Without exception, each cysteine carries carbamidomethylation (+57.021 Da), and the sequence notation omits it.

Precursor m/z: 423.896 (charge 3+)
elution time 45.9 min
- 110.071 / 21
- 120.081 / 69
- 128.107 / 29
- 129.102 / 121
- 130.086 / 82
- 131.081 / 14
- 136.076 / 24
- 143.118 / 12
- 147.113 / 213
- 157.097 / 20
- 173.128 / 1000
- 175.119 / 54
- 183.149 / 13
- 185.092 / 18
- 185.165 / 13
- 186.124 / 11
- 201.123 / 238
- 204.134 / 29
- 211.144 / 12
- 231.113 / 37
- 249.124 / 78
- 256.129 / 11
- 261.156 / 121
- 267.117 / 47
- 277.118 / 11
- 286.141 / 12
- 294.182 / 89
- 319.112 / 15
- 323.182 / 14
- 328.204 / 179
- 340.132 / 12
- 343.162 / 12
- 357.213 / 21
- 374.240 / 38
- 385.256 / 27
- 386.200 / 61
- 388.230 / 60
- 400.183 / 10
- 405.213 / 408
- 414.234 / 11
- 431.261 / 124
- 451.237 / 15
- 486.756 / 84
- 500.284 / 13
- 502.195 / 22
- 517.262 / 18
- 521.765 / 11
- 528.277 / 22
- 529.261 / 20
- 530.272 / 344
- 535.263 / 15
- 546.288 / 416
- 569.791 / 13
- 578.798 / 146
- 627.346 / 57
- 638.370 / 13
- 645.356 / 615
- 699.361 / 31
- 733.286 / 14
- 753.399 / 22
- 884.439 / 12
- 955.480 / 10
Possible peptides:
* LPSAMDNRPLR (confident)
Modifications: none
Molecular formula: C53H92N18O16S
Calculated mass: 1268.6659 Da
Protein: UvrABC system protein B (uvrB, A0A857DK87)
Location: 366-376
Observed mass: 1268.666 Da
Residues whose order the peaks leave open: M5-D6, N7-R8, P9-L10
Peak annotations: 175.12 y1, 183.15 a2, 211.14 b2, 328.20 y5^2+, 385.26 y3, 386.20 y10^3+, 451.24 y7^2+, 486.76 y8^2+, 530.27 y9^2+, 569.79 y10-H2O^2+, 578.80 y10^2+, 638.37 y5-NH3, 753.40 y6-NH3, 884.44 y7-NH3, 955.48 y8-NH3

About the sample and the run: The sample is from Dehalobacter restrictus. Cleaved with trypsin. Mass spectrometer: Orbitrap Exploris 480. Fragmentation method: HCD.